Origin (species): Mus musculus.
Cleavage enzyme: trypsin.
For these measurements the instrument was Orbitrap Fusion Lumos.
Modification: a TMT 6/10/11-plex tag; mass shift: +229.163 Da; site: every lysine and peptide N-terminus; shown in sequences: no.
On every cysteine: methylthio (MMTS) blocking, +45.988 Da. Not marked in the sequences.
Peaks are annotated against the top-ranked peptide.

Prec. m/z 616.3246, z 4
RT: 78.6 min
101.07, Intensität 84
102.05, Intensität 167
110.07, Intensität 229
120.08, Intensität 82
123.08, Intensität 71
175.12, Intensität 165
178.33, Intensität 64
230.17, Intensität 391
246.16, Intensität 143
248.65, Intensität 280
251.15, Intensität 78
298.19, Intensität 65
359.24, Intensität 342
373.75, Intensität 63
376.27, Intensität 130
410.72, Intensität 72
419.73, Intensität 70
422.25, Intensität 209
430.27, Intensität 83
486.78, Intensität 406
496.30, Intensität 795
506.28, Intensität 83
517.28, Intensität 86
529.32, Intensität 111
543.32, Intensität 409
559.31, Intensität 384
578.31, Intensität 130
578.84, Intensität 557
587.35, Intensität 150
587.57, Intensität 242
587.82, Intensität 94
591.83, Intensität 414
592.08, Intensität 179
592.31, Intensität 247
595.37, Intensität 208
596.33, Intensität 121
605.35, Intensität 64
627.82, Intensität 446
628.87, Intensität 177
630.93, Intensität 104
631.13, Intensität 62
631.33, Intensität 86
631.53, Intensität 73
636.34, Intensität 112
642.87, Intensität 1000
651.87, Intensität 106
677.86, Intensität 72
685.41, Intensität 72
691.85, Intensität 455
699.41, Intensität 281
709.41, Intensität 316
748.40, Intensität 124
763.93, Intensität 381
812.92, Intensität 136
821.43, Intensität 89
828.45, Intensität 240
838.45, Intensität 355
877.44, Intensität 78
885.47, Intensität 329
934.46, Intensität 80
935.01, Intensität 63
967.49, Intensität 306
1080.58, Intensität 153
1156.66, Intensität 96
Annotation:
y1 +R 175.12
y2 +A 246.16
y3 +L 359.24
y4 +H 496.30
y4 2+ 248.65
y5 +V 595.37
y5 2+ 298.19
y6 +N 709.41
y7 +E 838.45
y7 2+ 419.73
y8 +E 967.49
y9 +L 1080.58
b7 2+ 592.31
b8 2+ +A 627.82
b9 2+ +Q 691.85
b10 2+ +L 748.40
b11 2+ +E 812.92
b12 2+ +E 877.44
b13 2+ +N 934.46
y7-NH3 821.43
y7-H2O 2+ 410.72
y11-H2O 2+ 631.33
b5-H3PO4 2+ 422.25
b6-H3PO4 2+ 486.78
b7-H3PO4 2+ 543.32
b8-H3PO4 1156.66
b8-H3PO4 2+ 578.84
b9-H3PO4 2+ 642.87
b10-H3PO4 2+ 699.41
b11-H3PO4 2+ 763.93
b12-H3PO4 2+ 828.45
b13-H3PO4 2+ 885.47
b14-H3PO4 2+ 935.01
precursor-H3PO4 4+ 591.83
int HL 251.15
immonium Q 101.07
immonium E 102.05
immonium H 110.07
immonium F 120.08
tag ion 230.17
precursor-H3PO4 4+ M+1 592.08
Peptide candidates:
1) QRFLS(ph)ELAQLEENVHLAR: 0.99
PTMs: phosphorylation on S5; Molecular formula: C102[13C]4H174N30[15N]O34P; Bonds covered: 11 of 17; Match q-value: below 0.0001; Source protein: Myomesin 2 (Myom2, Q14BI5); Taxon: Mus musculus; Precursor neutral mass: 2461.269 Da; Order taken from the database: Q1-L7